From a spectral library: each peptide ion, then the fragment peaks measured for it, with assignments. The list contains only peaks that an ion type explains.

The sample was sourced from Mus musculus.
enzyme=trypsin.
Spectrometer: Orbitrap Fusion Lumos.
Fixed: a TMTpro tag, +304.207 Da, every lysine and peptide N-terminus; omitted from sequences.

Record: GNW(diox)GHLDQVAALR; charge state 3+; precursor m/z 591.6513
110.071 57 immonium H
158.092 7 y1-NH3
167.093 10 int(GH-CO)
175.119 39 y1
195.088 3 int(GH)
223.155 4 int(HL-CO)
244.093 5 int(DQ)
251.150 4 int(HL)
271.177 8 y2-NH3
288.203 6 y2
305.214 4 intact tag
342.214 5 y3-NH3
343.162 4 int(DQV)
359.240 10 y3
362.236 5 b1
413.251 4 y4-NH3
430.277 29 y4
456.246 2 int(LDQV)
476.279 14 b2
529.346 22 y5
640.378 15 y6-NH3
657.404 63 y6
666.353 5 a3
694.348 22 b3
723.374 11 a4
751.369 53 b4
755.406 6 y7-NH3
772.431 100 y7
860.433 97 a5
867.503 2 y8-H2O
870.418 9 b5-H2O
885.514 87 y8
888.428 47 b5
973.518 7 a6
1001.512 7 b6
1022.573 22 y9
1079.595 13 y10
1098.528 6 b7-H2O
1116.541 29 b7
1216.603 4 a8
1226.587 5 b8-H2O
1244.598 21 b8
1280.639 6 y11-NH3
1297.662 5 y11
1315.673 4 a9
1325.652 2 b9-H2O
1343.666 8 b9
1414.704 8 b10
1485.740 3 b11
Match probability: 90%

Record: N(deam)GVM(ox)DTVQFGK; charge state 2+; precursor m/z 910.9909
120.080 4 immonium F
305.213 41 intact tag
392.246 11 a1
420.240 100 b1
451.319 46 y1
477.262 25 b2
508.340 88 y2
548.335 91 a3
576.329 52 b3
655.408 74 y3
659.367 11 b4-CH4SO
695.367 4 a4
723.363 7 b4
765.453 14 y4-H2O
774.393 57 b5-CH4SO
783.466 61 y4
838.390 27 b5
875.442 30 b6-CH4SO
882.535 33 y5
921.429 5 b6-H2O
939.439 18 b6
966.557 7 y6-NH3
974.508 30 b7-CH4SO
983.581 46 y6
1038.507 18 b7
1081.583 6 y7-NH3
1098.606 15 y7
1102.567 36 b8-CH4SO
1166.566 13 b8
1181.641 23 y8-CH4SO
1245.639 5 y8
1249.638 21 b9-CH4SO
1306.657 10 b10-CH4SO
1313.640 6 b9
1337.735 36 y10-CH4SO
1370.666 5 b10
1401.732 7 y10
Match probability: 99%

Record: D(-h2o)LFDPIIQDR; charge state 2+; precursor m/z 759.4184
158.092 2 y1-NH3
175.118 18 y1
211.143 2 int(PI)
242.150 1 int(IQ)
244.092 3 int(QD)
273.118 2 y2-NH3
305.213 2 intact tag
357.178 1 int(IQD)
401.177 2 y3-NH3
402.232 3 b1
418.204 2 y3
514.261 2 y4-NH3
531.288 2 y4
567.314 2 int(PIIQD)
634.385 2 a3
662.380 4 b3
724.397 5 y6-NH3
741.423 100 y6
777.407 40 b4
856.445 1 y7
959.546 4 a6
987.545 5 b6
1100.622 2 b7
Match probability: 90%